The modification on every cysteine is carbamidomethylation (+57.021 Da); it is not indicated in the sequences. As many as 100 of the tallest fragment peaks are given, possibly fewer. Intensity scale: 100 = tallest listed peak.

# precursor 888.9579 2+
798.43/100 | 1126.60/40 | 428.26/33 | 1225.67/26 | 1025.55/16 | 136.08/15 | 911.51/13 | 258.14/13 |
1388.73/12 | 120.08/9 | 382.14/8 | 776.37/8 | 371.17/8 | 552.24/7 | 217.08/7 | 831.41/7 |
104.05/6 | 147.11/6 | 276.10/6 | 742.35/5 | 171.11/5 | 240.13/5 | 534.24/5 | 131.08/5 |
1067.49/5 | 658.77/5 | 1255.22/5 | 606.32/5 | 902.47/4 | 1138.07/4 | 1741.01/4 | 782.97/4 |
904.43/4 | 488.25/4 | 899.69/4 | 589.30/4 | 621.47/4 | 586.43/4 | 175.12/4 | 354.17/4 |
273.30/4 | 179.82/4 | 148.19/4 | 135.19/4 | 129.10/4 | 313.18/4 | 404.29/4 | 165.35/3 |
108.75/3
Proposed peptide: AVSMYVTNIPCIPVGR
Reliability: 99%
Explained intensity: 68% | Bonds covered: 10 of 15 | Order not fixed by the main ion series: A1-V2, P10-I12, P13-G15
Fragment assignments: 798.43 is y7 | 1126.60 is y10 | 428.26 is y4 | 1225.67 is y11 | 1025.55 is y9 | 136.08 is imm(Y) | 911.51 is y8 | 258.14 is b3 | 1388.73 is y12 | 382.14 is int SMY | 371.17 is b4-18 | 552.24 is b5 | 104.05 is imm(M) | 171.11 is b2 | 240.13 is b3-18 | 534.24 is b5-18 | 175.12 is y1

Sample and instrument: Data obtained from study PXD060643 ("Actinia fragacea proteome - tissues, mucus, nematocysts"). Source organism: Actinia fragacea. Experimental condition: material: nematocysts; extract: SDT buffer protein extract, trypsin digest. For digestion, trypsin was used. Spectra from Q Exactive HF.